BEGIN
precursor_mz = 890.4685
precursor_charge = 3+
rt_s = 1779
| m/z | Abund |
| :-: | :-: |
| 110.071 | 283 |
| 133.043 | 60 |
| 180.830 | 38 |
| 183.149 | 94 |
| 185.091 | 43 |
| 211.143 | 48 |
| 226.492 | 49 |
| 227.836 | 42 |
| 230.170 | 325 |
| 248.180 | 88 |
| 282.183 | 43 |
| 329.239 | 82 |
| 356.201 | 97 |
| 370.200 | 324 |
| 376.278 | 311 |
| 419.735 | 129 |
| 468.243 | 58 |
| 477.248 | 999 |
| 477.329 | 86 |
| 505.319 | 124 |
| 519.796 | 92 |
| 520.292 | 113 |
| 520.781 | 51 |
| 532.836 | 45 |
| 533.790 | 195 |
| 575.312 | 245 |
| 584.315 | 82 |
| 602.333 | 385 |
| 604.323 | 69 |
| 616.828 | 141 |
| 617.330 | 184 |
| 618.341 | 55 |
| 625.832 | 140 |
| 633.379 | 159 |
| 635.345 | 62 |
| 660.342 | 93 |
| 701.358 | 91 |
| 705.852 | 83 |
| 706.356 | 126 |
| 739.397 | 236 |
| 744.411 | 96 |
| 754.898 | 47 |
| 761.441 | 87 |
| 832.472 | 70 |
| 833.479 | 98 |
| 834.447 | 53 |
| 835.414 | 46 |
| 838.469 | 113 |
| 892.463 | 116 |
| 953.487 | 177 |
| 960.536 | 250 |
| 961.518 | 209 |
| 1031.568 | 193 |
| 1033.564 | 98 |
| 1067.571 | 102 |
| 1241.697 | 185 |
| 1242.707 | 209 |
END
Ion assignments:
* 376.278 = y(1)
* 505.319 = y(2)
* 633.379 = y(3)
* 761.441 = y(4)
* 832.472 = y(5)
* 960.536 = y(7)
* 1031.568 = y(8)
* 1241.697 = y(10)
* 701.358 = y(11) 2+
* 329.239 = b(1)
* 602.333 = b(4)
* 739.397 = b(5)
* 370.200 = b(5) 2+
* 838.469 = b(6)
* 419.735 = b(6) 2+
* 953.487 = b(7)
* 477.248 = b(7) 2+
* 533.790 = b(8) 2+
* 584.315 = b(9) 2+
* 744.411 = y(4)-NH3
* 468.243 = b(7)-H2O 2+
* 575.312 = b(9)-H2O 2+
* 625.832 = b(10)-H2O 2+
* 705.852 = b(11)-H2O 2+
* 183.149 = PL-CO internal
* 211.143 = PL internal
* 282.183 = PLA internal
* 110.071 = imm H
* 133.043 = imm C(cam)
* 230.170 = tag ion
* 706.356 = b(11)-H2O 2+ isotope
* 1242.707 = y(10) isotope
Peptide candidates:
1) (tmt)-VTGDHVDLTTC(cam)PLAAGAQQEK(tmt)	99%
Modifications: a TMT 6/10/11-plex tag on the N-terminus, carbamidomethylation on C11 and a TMT 6/10/11-plex tag on K21
Theoretical neutral mass: 2668.3896 Da
Matched intensity: 74%
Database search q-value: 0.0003
From protein: Cystatin-M (CST6, Q15828)
Protein positions: 103-123
Species: Homo sapiens
Precursor neutral mass: 2668.384 Da
Residues the ladder does not order: T2-D4, P12-L13, A15-G16

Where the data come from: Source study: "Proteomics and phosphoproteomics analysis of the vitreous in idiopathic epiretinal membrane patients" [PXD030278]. Species: Homo sapiens. Protein digestion was performed with trypsin. Instrument = Orbitrap Exploris 480; fragmentation = HCD.